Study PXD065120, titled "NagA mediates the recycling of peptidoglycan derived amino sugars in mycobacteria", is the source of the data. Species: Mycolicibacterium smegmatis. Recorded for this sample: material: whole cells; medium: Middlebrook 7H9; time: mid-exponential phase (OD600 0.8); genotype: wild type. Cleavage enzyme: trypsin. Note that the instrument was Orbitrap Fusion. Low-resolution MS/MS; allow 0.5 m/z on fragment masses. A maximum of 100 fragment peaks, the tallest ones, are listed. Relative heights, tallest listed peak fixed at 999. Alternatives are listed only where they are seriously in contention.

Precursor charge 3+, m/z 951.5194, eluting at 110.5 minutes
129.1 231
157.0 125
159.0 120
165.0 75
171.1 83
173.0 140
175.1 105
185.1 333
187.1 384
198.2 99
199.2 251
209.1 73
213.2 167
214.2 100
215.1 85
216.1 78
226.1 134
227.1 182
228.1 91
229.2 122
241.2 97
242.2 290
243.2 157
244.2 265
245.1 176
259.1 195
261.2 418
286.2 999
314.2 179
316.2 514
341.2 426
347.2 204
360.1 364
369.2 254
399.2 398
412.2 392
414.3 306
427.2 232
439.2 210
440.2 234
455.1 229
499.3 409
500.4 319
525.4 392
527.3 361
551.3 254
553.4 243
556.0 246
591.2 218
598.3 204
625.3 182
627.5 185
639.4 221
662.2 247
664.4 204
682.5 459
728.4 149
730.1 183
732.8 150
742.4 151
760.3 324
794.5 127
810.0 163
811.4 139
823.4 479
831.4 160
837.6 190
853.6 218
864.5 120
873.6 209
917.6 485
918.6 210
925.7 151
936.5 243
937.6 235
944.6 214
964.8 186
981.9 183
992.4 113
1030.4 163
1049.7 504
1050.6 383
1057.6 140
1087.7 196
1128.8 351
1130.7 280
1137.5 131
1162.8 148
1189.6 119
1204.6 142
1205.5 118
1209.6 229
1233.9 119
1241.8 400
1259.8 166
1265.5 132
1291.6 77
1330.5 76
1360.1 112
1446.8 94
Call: DGLLQPGATILEPTSGNTGISLAMAALLK - 90%
Calculated monoisotopic mass: 2851.5365 Da
Error: -0.0 ppm
Matched intensity: 22%
Cleavages seen: 10 of 28
Source protein: O-phosphoserine sulfhydrylase (cysM, A0R1X2)
Residues: 65-93
Species: Mycolicibacterium smegmatis
Precursor neutral mass: 2851.536 Da
Fragment matches:
187.1: y3++
917.6: y9
1087.7: y11
1446.8: y15
823.4: y17++
173.0: b2
286.2: b3
399.2: b4
527.3: b5
853.6: b9
129.1: y1-H2O
242.2: y2-H2O
664.4: b7-NH3
427.2: y4-NH3 or b9++
918.6: y9 M+1